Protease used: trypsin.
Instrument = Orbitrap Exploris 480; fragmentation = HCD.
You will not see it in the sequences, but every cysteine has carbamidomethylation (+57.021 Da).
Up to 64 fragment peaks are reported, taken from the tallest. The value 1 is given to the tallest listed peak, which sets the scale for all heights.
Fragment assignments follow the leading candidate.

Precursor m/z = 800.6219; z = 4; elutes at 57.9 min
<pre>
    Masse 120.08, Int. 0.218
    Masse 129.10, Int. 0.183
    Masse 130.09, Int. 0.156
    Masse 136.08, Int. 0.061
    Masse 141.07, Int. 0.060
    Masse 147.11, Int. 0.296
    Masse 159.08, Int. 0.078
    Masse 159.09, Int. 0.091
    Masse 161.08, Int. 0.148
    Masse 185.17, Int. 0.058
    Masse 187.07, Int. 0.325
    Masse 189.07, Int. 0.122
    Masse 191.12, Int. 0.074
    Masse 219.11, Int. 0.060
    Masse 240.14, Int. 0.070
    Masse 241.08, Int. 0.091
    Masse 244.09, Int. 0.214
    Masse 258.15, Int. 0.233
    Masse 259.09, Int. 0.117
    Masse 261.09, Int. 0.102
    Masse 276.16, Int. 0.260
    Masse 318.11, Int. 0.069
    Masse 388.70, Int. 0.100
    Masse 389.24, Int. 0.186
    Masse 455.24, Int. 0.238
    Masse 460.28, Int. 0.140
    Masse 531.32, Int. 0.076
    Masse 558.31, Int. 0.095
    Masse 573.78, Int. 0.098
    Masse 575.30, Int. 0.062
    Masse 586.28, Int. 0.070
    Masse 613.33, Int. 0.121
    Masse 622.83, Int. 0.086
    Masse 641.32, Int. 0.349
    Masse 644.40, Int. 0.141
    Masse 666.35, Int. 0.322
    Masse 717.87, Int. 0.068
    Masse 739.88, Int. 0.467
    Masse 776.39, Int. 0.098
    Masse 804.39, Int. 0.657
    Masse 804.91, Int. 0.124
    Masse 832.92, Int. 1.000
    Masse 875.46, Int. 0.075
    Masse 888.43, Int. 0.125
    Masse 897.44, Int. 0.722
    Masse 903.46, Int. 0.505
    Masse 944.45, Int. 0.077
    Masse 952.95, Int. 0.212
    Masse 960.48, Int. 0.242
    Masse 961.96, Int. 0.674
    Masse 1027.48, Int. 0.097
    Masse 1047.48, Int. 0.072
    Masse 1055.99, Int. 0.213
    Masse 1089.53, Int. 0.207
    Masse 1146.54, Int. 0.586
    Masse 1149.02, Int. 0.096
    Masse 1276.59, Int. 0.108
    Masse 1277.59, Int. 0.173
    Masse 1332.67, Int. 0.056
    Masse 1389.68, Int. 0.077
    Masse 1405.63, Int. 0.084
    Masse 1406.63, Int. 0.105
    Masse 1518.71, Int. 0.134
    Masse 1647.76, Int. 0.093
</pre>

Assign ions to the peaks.
120.08 imm. F | 129.10 y1-H2O | 130.09 y1-NH3 | 136.08 imm. Y | 147.11 y1 | 159.08 int(GE-CO) | 159.09 imm. W | 161.08 int(GM-CO) | 187.07 int(GE) | 189.07 int(GM) | 191.12 a2 | 219.11 b2 | 241.08 int(EE-H2O) | 244.09 int(GEG) | 258.15 y2-H2O | 259.09 int(EE) | 261.09 int(ME) | 276.16 y2 | 318.11 int(EGM) | 389.24 y3 | 455.24 b4 | 460.28 y4 | 531.32 y5 | 558.31 y10^2+ | 573.78 b10^2+ | 586.28 int(VHWY) | 613.33 a5 | 622.83 y11^2+ | 641.32 b5 | 644.40 y6 | 666.35 y12^2+ | 739.88 y13^2+ | 776.39 a6 | 804.39 b6 | 832.92 y15^2+ | 875.46 a7 | 888.43 y16-H2O^2+ | 897.44 y16^2+ | 903.46 b7 | 952.95 y17-H2O^2+ | 960.48 b8 | 961.96 y17^2+ | 1027.48 y18^2+ | 1047.48 y19-NH3^2+ | 1055.99 y19^2+ | 1089.53 b9 | 1146.54 b10 | 1149.02 y21^2+ | 1277.59 b11 | 1406.63 b12

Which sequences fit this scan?
AFVHWYVGEGMEEGEFSEAREDLAALEK (confident)

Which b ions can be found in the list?
b2, b4, b5, b6, b7, b8, b9, b10, b11 and b12.

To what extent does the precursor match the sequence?
Error -0.6 ppm vs. calculated m/z 800.6224.